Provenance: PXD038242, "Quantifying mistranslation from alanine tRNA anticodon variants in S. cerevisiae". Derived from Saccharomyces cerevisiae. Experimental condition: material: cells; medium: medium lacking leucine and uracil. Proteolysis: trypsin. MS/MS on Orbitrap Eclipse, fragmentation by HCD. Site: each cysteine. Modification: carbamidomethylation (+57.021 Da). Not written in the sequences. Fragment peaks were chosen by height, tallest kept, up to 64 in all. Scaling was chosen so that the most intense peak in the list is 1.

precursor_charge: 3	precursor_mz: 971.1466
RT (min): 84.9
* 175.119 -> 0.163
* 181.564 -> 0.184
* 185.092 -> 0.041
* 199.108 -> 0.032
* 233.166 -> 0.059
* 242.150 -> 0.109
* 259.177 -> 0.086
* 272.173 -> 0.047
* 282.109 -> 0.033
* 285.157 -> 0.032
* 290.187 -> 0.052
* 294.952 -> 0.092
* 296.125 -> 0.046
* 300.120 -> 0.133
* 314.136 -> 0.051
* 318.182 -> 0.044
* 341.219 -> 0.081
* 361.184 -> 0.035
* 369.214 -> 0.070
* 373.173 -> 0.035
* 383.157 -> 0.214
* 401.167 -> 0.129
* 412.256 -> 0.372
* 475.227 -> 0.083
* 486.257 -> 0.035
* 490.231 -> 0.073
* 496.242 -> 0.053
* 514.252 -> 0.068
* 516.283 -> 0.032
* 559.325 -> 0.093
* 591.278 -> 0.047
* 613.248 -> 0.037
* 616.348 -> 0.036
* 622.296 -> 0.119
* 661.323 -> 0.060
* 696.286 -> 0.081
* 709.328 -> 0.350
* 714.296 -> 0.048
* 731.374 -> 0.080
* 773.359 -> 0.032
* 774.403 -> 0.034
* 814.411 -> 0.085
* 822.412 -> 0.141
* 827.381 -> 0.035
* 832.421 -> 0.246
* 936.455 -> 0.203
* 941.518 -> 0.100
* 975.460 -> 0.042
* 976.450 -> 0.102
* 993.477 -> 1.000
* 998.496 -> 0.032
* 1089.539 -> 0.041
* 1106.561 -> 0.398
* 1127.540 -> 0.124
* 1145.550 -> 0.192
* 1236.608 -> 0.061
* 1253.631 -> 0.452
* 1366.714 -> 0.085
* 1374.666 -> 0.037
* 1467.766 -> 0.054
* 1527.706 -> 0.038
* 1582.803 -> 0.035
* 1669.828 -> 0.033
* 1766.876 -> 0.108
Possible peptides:
1. AK(+42.01)K(+42.01)FGDTPSEPSDTLFLGNLSFNADR, probable, 85%
Modifications: acetylation on K2 and acetylation on K3 | Share of listed intensity explained: 82% | Bond coverage: 21 of 25 | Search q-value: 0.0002 | Observed mass: 2910.418 Da | Residues whose order the peaks leave open: A1-K2, P8-E10, A24-D25
Annotated peaks: 175.119 (y1), 185.092 (internal-PS), 199.108 (internal-TP), 242.150 (b2), 282.109 (internal-PSD-H2O), 285.157 (internal-LGN), 290.187 (internal-K(+42.01)F-CO), 296.125 (internal-DTP-H2O), 300.120 (internal-PSD), 314.136 (internal-DTP), 318.182 (internal-K(+42.01)F), 341.219 (internal-K(+42.01)K(+42.01)), 361.184 (y3), 401.167 (internal-DTPS), 412.256 (b3), 475.227 (y4), 490.231 (internal-K(+42.01)FGD), 514.252 (internal-PSDTL), 559.325 (b4), 613.248 (internal-PSEPSD), 616.348 (b5), 622.296 (y5), 661.323 (internal-PSDTLF), 709.328 (y6), 731.374 (b6), 773.359 (b14++), 814.411 (b7-H2O), 822.412 (y7), 832.421 (b7), 936.455 (y8), 975.460 (y9-H2O), 976.450 (y9-NH3), 993.477 (y9), 998.496 (b9-H2O), 1089.539 (y10-NH3), 1106.561 (y10), 1127.540 (b10-H2O), 1145.550 (b10), 1236.608 (y11-NH3), 1253.631 (y11), 1366.714 (y12), 1467.766 (y13), 1527.706 (b14-H2O), 1582.803 (y14), 1669.828 (y15), 1766.876 (y16)